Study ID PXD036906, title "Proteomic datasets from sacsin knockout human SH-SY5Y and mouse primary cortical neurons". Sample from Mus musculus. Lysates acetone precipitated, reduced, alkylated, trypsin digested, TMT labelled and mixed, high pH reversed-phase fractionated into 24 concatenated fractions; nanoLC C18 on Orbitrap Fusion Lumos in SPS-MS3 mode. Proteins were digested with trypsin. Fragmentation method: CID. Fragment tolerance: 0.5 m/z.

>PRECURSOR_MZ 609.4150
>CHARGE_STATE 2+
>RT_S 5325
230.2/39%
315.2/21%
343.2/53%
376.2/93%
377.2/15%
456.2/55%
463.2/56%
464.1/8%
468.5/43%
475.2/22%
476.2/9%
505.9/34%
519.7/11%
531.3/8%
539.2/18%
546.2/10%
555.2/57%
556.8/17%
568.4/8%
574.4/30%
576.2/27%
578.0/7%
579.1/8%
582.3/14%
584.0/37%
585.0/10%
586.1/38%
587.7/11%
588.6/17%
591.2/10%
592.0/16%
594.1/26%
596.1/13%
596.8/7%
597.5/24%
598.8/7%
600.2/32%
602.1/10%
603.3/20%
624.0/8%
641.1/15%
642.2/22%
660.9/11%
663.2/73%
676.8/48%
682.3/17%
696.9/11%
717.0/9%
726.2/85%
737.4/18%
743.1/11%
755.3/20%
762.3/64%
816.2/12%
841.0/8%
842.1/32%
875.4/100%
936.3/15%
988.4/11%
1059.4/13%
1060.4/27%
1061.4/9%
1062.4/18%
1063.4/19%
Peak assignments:
376.2: y1
463.2: y2
576.2: y3
663.2: y4
762.3: y5
875.4: y6
343.2: b1
456.2: b2
555.2: b3
642.2: b4
755.3: b5
842.1: b6
737.4: b5-H2O
315.2: a1
600.2: parent-H2O++
377.2: y1 iso1
464.1: y2 iso1
Proposed sequence: [+229.1629]-IIVSISK[+229.1629] (favoured); alternatively [+229.1629]-LLVSISK[+229.1629] (outside chance)
I/L variants: identical fragment masses.
Precursor neutral mass: 1216.815 Da